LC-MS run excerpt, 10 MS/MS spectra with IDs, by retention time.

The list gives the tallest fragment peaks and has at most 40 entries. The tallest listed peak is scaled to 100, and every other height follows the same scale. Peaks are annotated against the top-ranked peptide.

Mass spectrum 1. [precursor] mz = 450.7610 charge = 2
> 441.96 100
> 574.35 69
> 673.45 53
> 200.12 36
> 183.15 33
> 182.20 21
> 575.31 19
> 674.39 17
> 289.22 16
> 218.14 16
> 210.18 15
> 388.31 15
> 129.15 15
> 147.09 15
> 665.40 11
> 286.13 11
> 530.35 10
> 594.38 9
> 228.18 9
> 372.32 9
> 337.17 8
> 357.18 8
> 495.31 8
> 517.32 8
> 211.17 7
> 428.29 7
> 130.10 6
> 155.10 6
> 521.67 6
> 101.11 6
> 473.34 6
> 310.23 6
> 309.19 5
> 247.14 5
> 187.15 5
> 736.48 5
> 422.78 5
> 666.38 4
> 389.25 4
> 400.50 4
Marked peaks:
y1 +K 147.09
y2 +A 218.14
y3 +A 289.22
y4 +V 388.31
y5 +E 517.32
y6 +G 574.35
y7 +V 673.45
y7 2+ 337.17
b2 +QV 228.18
y1-H2O 129.15
b2-H2O 210.18
b3-H2O 309.19
b3-NH3 310.23
b5-H2O 495.31
b6-H2O 594.38
b7-H2O 665.40
b8-H2O 736.48
a1 101.11
a2 200.12
parent-H2O 2+ 441.96
y4 isotope 389.25
y6 isotope 575.31
y7 isotope 674.39
What it could be: {"QVVGEVAAK": "very high, 99%"}
Taxon: Ruminiclostridium cellulolyticum
Observed mass: 899.507 Da

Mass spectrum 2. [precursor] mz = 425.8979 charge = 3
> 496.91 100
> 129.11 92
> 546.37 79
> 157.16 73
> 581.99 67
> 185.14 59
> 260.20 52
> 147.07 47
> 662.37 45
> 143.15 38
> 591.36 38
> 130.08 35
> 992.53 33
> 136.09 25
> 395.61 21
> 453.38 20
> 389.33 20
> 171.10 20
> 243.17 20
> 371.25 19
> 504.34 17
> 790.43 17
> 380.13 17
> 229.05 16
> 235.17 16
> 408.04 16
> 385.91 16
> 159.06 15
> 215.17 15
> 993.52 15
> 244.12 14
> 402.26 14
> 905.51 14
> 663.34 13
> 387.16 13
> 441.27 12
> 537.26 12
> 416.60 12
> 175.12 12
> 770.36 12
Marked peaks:
y1 +K 147.07
y2 +L 260.20
y3 +E 389.33
y4 +D 504.34
y5 +S 591.36
y6 +A 662.37
y7 +K 790.43
y7 2+ 395.61
y8 +D 905.51
y8 2+ 453.38
y9 +S 992.53
y9 2+ 496.91
y10 2+ +V 546.37
y11 2+ +A 581.99
b2 +LA 185.14
b4 +VS 371.25
y1-H2O 129.11
y2-NH3 243.17
y10-H2O 2+ 537.26
a2 157.16
y6 isotope 663.34
y9 isotope 993.52
What it could be: {"LAVSDKASDELK": "very high, 99%"}
Taxon: Ruminiclostridium cellulolyticum
Observed mass: 1274.672 Da

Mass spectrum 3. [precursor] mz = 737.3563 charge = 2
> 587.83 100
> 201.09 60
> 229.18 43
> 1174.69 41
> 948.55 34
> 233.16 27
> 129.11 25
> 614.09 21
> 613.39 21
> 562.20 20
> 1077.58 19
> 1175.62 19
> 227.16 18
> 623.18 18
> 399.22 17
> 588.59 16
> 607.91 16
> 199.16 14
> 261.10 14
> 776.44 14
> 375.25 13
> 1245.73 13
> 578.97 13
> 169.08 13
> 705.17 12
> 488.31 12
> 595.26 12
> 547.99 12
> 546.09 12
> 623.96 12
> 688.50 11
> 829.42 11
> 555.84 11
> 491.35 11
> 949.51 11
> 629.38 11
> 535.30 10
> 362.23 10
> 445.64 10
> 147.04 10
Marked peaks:
y1 +K 147.04
y2 +N 261.10
y3 +T 362.23
y4 +E 491.35
y5 +A 562.20
y7 +TL 776.44
y9 +GD 948.55
y10 +E 1077.58
y11 +P 1174.69
y11 2+ 587.83
y12 +A 1245.73
b2 +DI 229.18
y1-H2O 129.11
y11-H2O 2+ 578.97
a2 201.09
y9 isotope 949.51
y11 isotope 1175.62
What it could be: {"DIAPEGDTLAETNK": "very high, 99%"}
Taxon: Ruminiclostridium cellulolyticum
Observed mass: 1472.698 Da

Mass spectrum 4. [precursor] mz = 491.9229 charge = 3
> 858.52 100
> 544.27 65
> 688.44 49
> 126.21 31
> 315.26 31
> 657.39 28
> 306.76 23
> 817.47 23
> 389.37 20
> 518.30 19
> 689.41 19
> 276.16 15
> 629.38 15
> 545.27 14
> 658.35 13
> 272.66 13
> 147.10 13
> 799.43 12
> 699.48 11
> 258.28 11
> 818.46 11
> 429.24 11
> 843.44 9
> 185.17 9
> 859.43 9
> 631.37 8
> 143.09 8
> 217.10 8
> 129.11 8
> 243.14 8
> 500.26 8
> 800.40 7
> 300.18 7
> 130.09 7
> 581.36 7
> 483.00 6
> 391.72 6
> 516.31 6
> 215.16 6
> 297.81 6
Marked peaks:
y1 +K 147.10
y2 +E 276.16
y3 +I 389.37
y4 +E 518.30
y5 +I 631.37
y6 +G 688.44
y7 +E 817.47
b5 544.27
b5 2+ 272.66
b6 +I 657.39
b8 +EG 843.44
y1-H2O 129.11
y2-H2O 258.28
y4-H2O 500.26
y7-H2O 799.43
b2-H2O 185.17
a5 516.31
b5 isotope 545.27
b6 isotope 658.35
y6 isotope 689.41
y7 isotope 818.46
What it could be: {"DSRGQIEGIEIEK": "very high, 99%"}
Taxon: Ruminiclostridium cellulolyticum
Observed mass: 1472.747 Da

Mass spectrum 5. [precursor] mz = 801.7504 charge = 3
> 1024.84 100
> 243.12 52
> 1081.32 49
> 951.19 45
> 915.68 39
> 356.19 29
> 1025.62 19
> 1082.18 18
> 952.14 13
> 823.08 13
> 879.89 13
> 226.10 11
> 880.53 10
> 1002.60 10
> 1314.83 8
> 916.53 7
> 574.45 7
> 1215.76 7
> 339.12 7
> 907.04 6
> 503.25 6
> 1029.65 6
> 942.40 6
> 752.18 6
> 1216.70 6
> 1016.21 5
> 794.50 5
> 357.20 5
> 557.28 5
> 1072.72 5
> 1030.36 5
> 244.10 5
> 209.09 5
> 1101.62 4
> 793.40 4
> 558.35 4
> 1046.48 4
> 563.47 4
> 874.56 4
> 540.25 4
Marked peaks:
y8 874.56
y9 +Q 1002.60
y10 +V 1101.62
y11 +N 1215.76
y12 +V 1314.83
y15 2+ +SSV 794.50
y16 2+ +G 823.08
y17 2+ +N 879.89
y19 2+ +AA 951.19
y20 2+ +F 1024.84
y21 2+ +I 1081.32
b2 +NQ 243.12
b3 +I 356.19
b4 +F 503.25
b2-NH3 226.10
y18 2+ or b18 2+ 915.68
b3 isotope 357.20
y11 isotope 1216.70
What it could be: {"NQIFAANGSSVVNVQADNTGRLK": "very high, 99%"}
Taxon: Ruminiclostridium cellulolyticum
Observed mass: 2402.229 Da

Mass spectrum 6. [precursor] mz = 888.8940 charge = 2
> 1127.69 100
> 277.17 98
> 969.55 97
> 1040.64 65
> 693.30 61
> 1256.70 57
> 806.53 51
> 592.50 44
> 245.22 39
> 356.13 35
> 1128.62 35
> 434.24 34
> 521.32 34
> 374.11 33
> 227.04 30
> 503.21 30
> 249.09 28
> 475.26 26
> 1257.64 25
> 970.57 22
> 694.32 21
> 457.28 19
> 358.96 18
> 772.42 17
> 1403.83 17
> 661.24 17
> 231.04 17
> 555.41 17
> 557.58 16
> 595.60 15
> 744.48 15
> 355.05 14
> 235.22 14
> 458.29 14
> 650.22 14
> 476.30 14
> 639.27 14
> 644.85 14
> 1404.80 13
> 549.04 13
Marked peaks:
y4 434.24
y6 +AS 592.50
y7 +T 693.30
y8 +L 806.53
y9 +Y 969.55
y10 +A 1040.64
y11 +S 1127.69
y12 +E 1256.70
y13 +F 1403.83
b2 +ED 245.22
b3 +E 374.11
b5 +FE 650.22
y11-H2O 2+ 555.41
b3-H2O 356.13
b4-H2O 503.21
y5 or b4 521.32
y7 isotope 694.32
y9 isotope 970.57
y11 isotope 1128.62
y12 isotope 1257.64
y13 isotope 1404.80
What it could be: {"EDEFESAYLTASSEAK": "very high, 99%"}
Taxon: Ruminiclostridium cellulolyticum
Observed mass: 1775.773 Da

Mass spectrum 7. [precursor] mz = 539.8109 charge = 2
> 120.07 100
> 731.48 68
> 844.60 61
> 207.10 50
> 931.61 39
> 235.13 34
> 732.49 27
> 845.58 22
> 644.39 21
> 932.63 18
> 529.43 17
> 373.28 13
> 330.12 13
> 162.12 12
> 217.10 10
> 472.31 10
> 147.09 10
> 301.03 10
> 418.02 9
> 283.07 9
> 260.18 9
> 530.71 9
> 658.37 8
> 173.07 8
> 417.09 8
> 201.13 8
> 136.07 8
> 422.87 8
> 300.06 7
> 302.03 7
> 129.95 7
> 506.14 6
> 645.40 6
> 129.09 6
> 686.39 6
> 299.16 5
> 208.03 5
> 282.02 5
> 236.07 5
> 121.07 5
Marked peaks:
y1 +K 147.09
y2 +I 260.18
y3 +L 373.28
y4 +V 472.31
y5 +G 529.43
y6 +D 644.39
y7 +S 731.48
y8 +L 844.60
y8 2+ 422.87
y9 +S 931.61
b2 +FS 235.13
y1-H2O 129.09
b2-H2O 217.10
b3-H2O 330.12
b4-H2O 417.09
a2 207.10
parent-H2O 2+ 530.71
y6 isotope 645.40
y7 isotope 732.49
y8 isotope 845.58
y9 isotope 932.63
What it could be: {"FSLSDGVLIK": "very high, 99%"}
Taxon: Ruminiclostridium cellulolyticum
Observed mass: 1077.607 Da

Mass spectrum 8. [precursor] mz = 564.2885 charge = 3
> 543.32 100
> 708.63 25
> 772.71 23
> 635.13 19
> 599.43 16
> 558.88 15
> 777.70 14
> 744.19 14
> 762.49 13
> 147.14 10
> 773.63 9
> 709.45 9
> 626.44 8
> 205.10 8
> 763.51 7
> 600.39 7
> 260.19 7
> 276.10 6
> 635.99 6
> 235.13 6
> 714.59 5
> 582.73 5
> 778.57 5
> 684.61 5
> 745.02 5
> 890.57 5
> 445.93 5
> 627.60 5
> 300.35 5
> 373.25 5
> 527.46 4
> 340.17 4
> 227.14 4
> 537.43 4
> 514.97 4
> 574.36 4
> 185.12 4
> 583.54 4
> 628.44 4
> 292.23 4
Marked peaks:
y1 +K 147.14
y2 +L 260.19
y3 +I 373.25
y5 +PE 599.43
y5 2+ 300.35
y6 +Y 762.49
y7 +K 890.57
y7 2+ 445.93
y8 2+ +Y 527.46
y10 2+ +SQ 635.13
y11 2+ +F 708.63
y12 2+ +A 744.19
b2 +M(+15.99)G 205.10
b3 +A 276.10
y13 2+ or b13 2+ 772.71
y5 isotope 600.39
What it could be: {"M(+15.99)GAFSQYKYPEILK": "very high, 99%"}
Taxon: Ruminiclostridium cellulolyticum
Observed mass: 1689.844 Da

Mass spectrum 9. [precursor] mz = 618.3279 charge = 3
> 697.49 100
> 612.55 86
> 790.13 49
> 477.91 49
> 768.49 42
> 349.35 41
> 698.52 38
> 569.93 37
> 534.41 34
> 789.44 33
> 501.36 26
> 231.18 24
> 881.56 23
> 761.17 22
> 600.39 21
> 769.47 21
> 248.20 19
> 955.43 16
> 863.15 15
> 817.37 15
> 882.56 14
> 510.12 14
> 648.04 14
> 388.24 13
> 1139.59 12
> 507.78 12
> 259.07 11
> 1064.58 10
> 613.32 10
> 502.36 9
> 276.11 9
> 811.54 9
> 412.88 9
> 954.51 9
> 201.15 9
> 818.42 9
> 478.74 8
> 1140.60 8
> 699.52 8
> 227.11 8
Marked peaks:
y3 +VNR 388.24
y4 +L 501.36
y5 +V 600.39
y6 +P 697.49
y6 2+ 349.35
y7 +A 768.49
y8 +L 881.56
y9 2+ +H 510.12
y11 2+ +FE 648.04
y13 2+ +PE 761.17
y13 3+ 507.78
y14 2+ +G 789.44
y15 2+ +F 863.15
b2 +QF 276.11
b2-NH3 259.07
b7-H2O 817.37
b8-NH3 955.43
b8-H2O 2+ 477.91
b9-H2O 2+ 534.41
a2 248.20
b10-H2O 2+ or y15-H2O 3+ 569.93
parent-H2O 3+ 612.55
y4 isotope 502.36
y6 isotope 698.52
y7 isotope 769.47
b7-H2O isotope 818.42
y8 isotope 882.56
What it could be: {"QFGPEFEHLAPVLVNR": "very high, 99%"}
Taxon: Ruminiclostridium cellulolyticum
Observed mass: 1851.962 Da

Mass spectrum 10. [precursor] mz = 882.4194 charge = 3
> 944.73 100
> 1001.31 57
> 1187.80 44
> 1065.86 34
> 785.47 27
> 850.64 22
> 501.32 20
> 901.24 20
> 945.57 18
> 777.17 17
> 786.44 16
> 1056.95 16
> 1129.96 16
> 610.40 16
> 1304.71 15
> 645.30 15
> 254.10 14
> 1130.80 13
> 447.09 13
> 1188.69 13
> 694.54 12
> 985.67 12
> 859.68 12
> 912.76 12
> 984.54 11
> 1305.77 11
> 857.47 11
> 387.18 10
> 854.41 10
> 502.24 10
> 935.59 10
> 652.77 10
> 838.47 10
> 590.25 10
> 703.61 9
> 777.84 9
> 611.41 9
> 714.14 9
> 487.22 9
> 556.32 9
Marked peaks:
y4 447.09
y5 +Y 610.40
y8 2+ +HLI 487.22
y11 +PFS 1304.71
y11 2+ 652.77
y12 2+ +T 703.61
y13 2+ +M(+15.99) 777.17
y14 2+ +F 850.64
y15 2+ +T 901.24
y16 2+ +S 944.73
y17 2+ +I 1001.31
y18 2+ +E 1065.86
y19 2+ +E 1129.96
y20 2+ +D 1187.80
b4 387.18
b6 +EE 645.30
y12-H2O 2+ 694.54
y16-H2O 2+ 935.59
b3-H2O 254.10
y11 isotope 1305.77
What it could be: {"ASLDEEISTFM(+15.99)TPFSHLIYGNEK": "very high, 99%"}
Taxon: Ruminiclostridium cellulolyticum
Observed mass: 2644.236 Da

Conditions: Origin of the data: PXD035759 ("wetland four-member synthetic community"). Cell pellets lysed in SDS/DTT buffer at 60 °C, TCA/acetone precipitation, filter-aided sample preparation with Trypsin/LysC digestion; 2D-LC-MS/MS, label-free, on an Orbitrap instrument. Sample conditions: organism: Ruminiclostridium cellulolyticum + Desulfovibrio vulgaris + Methanospirillum hungatei + Methanosaeta concilii; strain: H10 + Hildenborough + JF-1 + GP6; material: cells (quad-culture cell pellet); medium: modified VM medium with 10 g/L cellulose. The protein sample was treated with trypsin for digestion. Acquisition: HCD on LTQ Orbitrap Elite. MS2 resolution: low (0.5 m/z tolerance).